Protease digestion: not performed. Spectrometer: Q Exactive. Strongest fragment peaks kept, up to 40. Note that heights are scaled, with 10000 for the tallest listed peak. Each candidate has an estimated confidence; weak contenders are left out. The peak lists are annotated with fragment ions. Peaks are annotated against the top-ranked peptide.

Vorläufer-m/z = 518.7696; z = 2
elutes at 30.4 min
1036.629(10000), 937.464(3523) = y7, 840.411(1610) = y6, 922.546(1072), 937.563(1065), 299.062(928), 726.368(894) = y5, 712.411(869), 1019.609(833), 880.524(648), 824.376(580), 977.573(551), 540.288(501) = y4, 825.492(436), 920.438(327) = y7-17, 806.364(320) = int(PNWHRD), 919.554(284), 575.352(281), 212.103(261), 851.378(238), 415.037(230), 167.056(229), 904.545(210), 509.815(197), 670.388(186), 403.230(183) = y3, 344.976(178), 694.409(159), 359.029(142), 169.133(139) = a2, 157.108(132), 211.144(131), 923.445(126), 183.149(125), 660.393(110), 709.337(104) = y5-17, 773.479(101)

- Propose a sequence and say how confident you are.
  VPNWHRDL [99%]

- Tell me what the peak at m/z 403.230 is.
  It is y3 at m/z 403.230: the last 3 residues (RDL), charge 1+.